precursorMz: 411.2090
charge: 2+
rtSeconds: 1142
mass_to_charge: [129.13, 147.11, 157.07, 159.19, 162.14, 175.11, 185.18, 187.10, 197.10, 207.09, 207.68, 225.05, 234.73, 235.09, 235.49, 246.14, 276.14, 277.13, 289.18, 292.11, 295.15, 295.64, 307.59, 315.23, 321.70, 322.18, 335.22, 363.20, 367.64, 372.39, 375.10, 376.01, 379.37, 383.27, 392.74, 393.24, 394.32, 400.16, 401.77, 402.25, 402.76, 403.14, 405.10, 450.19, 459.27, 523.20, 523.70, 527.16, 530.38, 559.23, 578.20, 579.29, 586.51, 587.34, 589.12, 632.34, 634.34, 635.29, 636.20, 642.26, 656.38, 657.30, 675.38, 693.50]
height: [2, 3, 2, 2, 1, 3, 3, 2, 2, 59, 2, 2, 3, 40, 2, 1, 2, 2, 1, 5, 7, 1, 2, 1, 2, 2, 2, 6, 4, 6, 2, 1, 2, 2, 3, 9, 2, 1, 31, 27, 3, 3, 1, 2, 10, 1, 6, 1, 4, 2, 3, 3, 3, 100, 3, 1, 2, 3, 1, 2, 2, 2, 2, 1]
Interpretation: SFGASGPAK
ID confidence: very strong, 99%
Competing matches: n/a
Chemical formula: C36H56N10O12 | Matched intensity: 63% | Bond coverage: 5 of 8 | Protein's organism: Prymnesium parvum
What each peak is:
- 147.11: y1
- 459.27: y5
- 530.38: y6
- 587.34: y7
- 235.09: b2
- 292.11: b3
- 363.20: b4
- 450.19: b5
- 129.13: y1-H2O
- 207.09: a2
- 401.77: parent-H2O++

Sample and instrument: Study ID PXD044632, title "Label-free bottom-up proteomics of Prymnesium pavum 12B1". The sample analysed here came from Prymnesium parvum. Conditions of this sample: strain: 12B1; material: lyophilized cell pellet; extract: tryptic peptides (urea/SDS lysate). Proteins were digested with trypsin. How were the spectra acquired? On Orbitrap Fusion, using CID. The fragment scans are low resolution (about ±0.5 m/z).